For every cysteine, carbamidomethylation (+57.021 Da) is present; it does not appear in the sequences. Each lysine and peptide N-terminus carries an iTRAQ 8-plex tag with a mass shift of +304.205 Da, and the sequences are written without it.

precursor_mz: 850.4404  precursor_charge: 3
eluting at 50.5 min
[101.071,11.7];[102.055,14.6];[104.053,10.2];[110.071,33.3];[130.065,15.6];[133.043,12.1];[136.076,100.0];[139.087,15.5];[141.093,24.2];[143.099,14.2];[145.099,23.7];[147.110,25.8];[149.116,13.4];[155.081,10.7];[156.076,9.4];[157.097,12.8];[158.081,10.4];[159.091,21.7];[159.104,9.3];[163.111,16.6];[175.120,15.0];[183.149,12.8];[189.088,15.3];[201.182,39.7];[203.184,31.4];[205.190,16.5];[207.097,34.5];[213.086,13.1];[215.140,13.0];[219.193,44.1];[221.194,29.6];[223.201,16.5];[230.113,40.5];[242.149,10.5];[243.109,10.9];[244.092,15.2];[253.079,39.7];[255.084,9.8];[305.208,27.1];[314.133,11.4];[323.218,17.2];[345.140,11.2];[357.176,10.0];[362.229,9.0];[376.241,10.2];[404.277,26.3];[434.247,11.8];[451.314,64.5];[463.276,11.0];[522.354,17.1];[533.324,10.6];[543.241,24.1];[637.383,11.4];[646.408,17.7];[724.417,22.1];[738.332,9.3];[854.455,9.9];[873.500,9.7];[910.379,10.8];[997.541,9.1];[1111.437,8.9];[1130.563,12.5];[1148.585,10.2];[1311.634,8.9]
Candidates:
#1 VLDENADSYLQCLSDAK: 0.98
Formula: C95[13C]14H177N27[15N]2O38S | Calculated mass: 2548.2940 Da | Precursor mass error: +2.1 ppm | Intensity explained: 26% | Residues whose order the peaks leave open: L2-S8, L10-Q11, C12-L13
Ion assignments: 136.076: immonium Y; 451.314: y1; 404.277: b1; 724.417: y4; 522.354: y2; 102.055: immonium E; 1130.563: b8-H2O; 133.043: immonium C(cam); 101.071: immonium Q; 637.383: y3; 1148.585: b8; 997.541: y6; 1311.634: b9

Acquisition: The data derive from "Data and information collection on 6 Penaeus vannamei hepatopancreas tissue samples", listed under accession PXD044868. The sample comes from Penaeus vannamei. Recorded for this sample: material: hepatopancreas; treatment: white spot syndrome virus infection; time: 12 h post infection. Enzyme used for proteolysis: trypsin. The peptides were measured on Q Exactive HF.